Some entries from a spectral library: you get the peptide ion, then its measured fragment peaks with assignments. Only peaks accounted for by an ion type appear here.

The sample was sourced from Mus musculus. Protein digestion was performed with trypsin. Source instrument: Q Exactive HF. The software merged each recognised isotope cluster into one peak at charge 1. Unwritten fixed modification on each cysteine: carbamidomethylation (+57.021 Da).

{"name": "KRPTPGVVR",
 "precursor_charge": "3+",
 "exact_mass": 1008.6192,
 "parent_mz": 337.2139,
 "peakList": [[112.087, 19, "imm(R-17)"], [157.108, 11, "y1-18"], [158.092, 9, "y1-17"], [171.113, 10, "int. PT-28"], [175.119, 75, "y1"], [199.108, 13, "int. PT"], [233.642, 10, "b4-17^2"], [257.161, 9, "y2-17"], [268.177, 27, "b2-17"], [274.187, 29, "y2"], [373.256, 23, "y3"], [430.277, 100, "y4"], [465.293, 11, "b4-18"], [466.278, 15, "b4-17"], [527.330, 74, "y5"]]}
Assignment confidence: high

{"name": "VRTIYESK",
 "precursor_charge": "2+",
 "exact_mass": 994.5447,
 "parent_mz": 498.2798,
 "peakList": [[102.056, 14, "imm(E)"], [129.103, 63, "y1-18"], [130.087, 30, "y1-17"], [136.076, 26, "imm(Y)"], [147.113, 44, "y1"], [216.135, 17, "y2-18"], [217.119, 5, "y2-17"], [234.145, 69, "y2"], [239.151, 10, "b2-17"], [256.177, 4, "b2"], [345.177, 7, "y3-18"], [363.188, 6, "y3"], [442.315, 3, "a4"], [470.309, 15, "b4"], [489.276, 11, "parent-18^2"], [526.251, 3, "y4"], [605.378, 11, "a5"], [633.372, 19, "b5"], [734.420, 31, "a6"], [762.415, 85, "b6"], [821.451, 11, "a7"], [831.439, 8, "b7-18"], [849.448, 14, "b7"], [995.554, 100, "parent"]]}
Assignment confidence: high